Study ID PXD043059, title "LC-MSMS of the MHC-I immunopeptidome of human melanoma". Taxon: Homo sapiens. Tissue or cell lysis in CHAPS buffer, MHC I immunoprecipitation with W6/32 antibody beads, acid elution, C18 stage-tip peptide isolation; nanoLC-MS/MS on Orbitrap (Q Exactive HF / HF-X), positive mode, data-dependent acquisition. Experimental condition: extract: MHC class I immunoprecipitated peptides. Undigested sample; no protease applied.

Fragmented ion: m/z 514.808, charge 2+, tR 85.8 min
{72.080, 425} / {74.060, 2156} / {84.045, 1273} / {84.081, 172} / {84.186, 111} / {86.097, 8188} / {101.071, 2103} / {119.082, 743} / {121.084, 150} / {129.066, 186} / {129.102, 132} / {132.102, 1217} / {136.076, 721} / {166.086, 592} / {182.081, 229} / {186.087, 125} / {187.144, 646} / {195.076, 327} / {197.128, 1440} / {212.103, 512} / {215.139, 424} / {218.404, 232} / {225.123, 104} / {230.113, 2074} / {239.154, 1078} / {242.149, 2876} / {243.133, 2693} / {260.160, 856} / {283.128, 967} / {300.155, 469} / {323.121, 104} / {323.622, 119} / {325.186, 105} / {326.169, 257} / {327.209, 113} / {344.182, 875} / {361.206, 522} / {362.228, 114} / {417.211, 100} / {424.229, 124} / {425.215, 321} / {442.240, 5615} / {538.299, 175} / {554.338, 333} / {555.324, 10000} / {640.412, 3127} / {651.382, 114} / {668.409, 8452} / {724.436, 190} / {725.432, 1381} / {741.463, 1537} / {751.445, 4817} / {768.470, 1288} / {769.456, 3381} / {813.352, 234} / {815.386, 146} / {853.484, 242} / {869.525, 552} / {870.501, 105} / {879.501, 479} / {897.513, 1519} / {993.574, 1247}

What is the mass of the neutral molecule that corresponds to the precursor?
In daltons, 1027.601, from (m/z − 1.00728) × 2.

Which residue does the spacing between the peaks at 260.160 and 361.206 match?
The spacing comes out at 101.046. That corresponds to threonine (T), residue mass 101.048.

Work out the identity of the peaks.
132.102 = y1 +L; 260.160 = y2 +Q; 361.206 = y3 +T; 327.209 = b3 +RVA; 442.240 = b4 +D; 555.324 = b5 +I; 668.409 = b6 +L; 769.456 = b7 +T; 897.513 = b8 +Q; 242.149 = y2-H2O; 243.133 = y2-NH3; 344.182 = y3-NH3; 424.229 = b4-H2O; 425.215 = b4-NH3; 538.299 = b5-NH3; 651.382 = b6-NH3; 751.445 = b7-H2O; 879.501 = b8-H2O; 640.412 = a6; 741.463 = a7; 869.525 = a8; 187.144 = int(LT-CO); 197.128 = int(LT-H2O); 212.103 = int(TQ-H2O); 215.139 = int(LT); 230.113 = int(TQ); 300.155 = int(ADI); 72.080 = imm V; 74.060 = imm T; 84.045 = imm Q-NH3; 86.097 = imm L/I; 101.071 = imm Q

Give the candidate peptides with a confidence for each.
RVADILTQL
Assignment confidence: 0.99

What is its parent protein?
Apoptosis inhibitor 5 (API5, Q9BZZ5), residues 97 to 105.

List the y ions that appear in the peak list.
y1, y2 and y3.

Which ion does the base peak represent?
m/z 555.324 is b5: the first 5 residues (RVADI), charge 1+.

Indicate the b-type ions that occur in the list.
b3, b4, b5, b6, b7 and b8.